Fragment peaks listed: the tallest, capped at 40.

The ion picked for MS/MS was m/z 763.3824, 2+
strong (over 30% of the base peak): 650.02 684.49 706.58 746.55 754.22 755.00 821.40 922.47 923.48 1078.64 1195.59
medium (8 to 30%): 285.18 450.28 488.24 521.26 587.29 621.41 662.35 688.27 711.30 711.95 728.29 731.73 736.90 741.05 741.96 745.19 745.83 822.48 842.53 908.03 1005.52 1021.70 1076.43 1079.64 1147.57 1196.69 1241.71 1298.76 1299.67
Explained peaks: b3 = 285.18 | y4 = 450.28 | b5-NH3 = 488.24 | y5 = 521.26 | b6-NH3 = 587.29 | y11(2+) = 621.41 | y12(2+) = 650.02 | y6 = 684.49 | b7-NH3 = 688.27 | y13(2+) = 706.58 | precursor-H2O(2+) = 754.22 | y7 = 821.40 | y7 M+1 = 822.48 | b8 = 842.53 | y8 = 922.47 | y8 M+1 = 923.48 | b9 = 1005.52 | y9 = 1021.70 | b10 = 1076.43 | y10 = 1078.64 | y10 M+1 = 1079.64 | b11 = 1147.57 | y11 = 1241.71 | y12 = 1298.76 | y12 M+1 = 1299.67
Putative IDs:
- NLGYGVTHYAAFGR, probability 99%
PTMs: none
Precursor mass error: +1.9 ppm
Intensity explained: 69%
Protein: UPF0316 protein NWMN_1849 (NWMN_1849, A6QID9)
Position in protein: 114-127
Taxon: Staphylococcus aureus
Observed mass: 1524.750 Da
Residues the ladder does not order: F12-R14

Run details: The sample was taken from Staphylococcus aureus subsp. aureus str. Newman. Recorded for this sample: strain: Newman; material: cells; medium: chemically defined medium without methionine; treatment: methionine addition after methionine deprivation; dose: 10 mM methionine; time: 240 min after methionine addition; method: Orbitrap Elite, label-free. Proteolytic enzyme: trypsin. The method of fragmentation was CID. Fragment tolerance: 0.5 m/z.